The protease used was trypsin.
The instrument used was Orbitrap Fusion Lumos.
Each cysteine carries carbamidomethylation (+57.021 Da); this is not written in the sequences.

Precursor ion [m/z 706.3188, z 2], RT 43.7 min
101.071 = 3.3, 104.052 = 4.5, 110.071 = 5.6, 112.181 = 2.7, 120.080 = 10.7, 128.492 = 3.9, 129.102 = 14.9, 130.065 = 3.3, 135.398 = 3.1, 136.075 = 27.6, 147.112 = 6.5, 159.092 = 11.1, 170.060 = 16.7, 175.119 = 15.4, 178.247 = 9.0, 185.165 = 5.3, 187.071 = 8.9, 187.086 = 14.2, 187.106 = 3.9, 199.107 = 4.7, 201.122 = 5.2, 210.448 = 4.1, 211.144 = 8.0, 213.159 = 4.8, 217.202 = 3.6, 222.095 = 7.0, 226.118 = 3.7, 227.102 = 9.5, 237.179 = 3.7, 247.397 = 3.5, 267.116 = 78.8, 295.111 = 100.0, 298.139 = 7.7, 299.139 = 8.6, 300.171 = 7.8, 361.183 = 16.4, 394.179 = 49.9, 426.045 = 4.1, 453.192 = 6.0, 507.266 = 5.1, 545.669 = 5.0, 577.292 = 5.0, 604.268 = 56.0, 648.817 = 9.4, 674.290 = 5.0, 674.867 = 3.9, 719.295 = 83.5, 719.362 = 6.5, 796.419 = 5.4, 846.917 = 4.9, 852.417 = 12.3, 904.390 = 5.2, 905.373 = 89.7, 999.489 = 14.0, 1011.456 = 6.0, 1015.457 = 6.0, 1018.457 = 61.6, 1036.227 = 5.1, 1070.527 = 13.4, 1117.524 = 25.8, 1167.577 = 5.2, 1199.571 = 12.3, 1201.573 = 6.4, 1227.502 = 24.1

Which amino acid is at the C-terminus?
R = arginine.

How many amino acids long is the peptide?
Residues: 12.

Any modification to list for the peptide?
Yep: deamidation on N6.

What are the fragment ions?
{"y1 +R": 175.12, "y3 +GE": 361.18, "y6 +GGE": 604.27, "y7 +N(+0.98)": 719.30, "y8 +W": 905.37, "y8(2+)": 453.19, "y9 +L": 1018.46, "y10 +V": 1117.52, "b2 +MY": 295.11, "b3 +V": 394.18, "b4 +L": 507.27, "a2": 267.12, "int VL-28": 185.17, "int GE": 187.07, "int VL": 213.16, "int LW": 300.17, "immonium M": 104.05, "immonium Y": 136.08, "immonium W": 159.09}

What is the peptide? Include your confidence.
MYVLWN(+0.98)GGEGER (0.99)